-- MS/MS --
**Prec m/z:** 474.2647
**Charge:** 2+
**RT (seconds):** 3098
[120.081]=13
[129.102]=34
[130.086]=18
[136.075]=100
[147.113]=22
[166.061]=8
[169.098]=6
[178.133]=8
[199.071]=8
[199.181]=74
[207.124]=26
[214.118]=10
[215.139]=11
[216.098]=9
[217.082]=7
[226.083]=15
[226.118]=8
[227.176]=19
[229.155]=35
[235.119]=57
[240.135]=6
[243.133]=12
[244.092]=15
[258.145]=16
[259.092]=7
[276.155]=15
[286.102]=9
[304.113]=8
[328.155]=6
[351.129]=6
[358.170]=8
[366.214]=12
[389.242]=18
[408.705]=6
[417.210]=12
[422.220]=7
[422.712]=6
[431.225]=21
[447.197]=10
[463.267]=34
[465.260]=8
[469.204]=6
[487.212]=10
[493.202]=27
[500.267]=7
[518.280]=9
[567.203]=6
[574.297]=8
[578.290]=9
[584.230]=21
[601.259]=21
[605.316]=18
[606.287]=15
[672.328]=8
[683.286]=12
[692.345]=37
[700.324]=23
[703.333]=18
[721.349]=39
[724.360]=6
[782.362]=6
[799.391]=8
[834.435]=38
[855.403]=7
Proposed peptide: ILEEPHPL
Chance of being right: 99%
Modifications: none; Calculated monoisotopic mass: 946.5124 Da; Matched intensity: 27%; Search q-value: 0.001; Protein: Regulator of G-protein signaling 10 (RGS10, O43665); Position in protein: 118-125; Neutral mass: 946.515 Da; Order taken from the database: P7-L8
Ions assigned: 229.155: y(2) | 366.214: y(3) | 463.267: y(4) | 721.349: y(6) | 834.435: y(7) | 227.176: b(2) | 574.297: y(5)-H2O | 199.181: a(2) | 465.260: precursor-H2O++ | 493.202: internal EEPH

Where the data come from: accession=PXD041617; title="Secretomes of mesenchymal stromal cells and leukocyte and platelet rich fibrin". Source species: Homo sapiens. The study compares the secreted proteome of human bone marrow mesenchymal stromal cells with that of leukocyte- and platelet-rich fibrin, an established growth-factor therapy, in the context of wound healing and regeneration. Conditioned media from three donors per group were analysed by label-free quantitative proteomics, with an additional pooled sample per group. Sample details: material: L-PRF conditioned medium; extract: conditioned medium, 3 kDa ultrafiltration. Proteins were digested with trypsin. Tandem mass spectra were obtained on LTQ Orbitrap Elite by means of HCD fragmentation.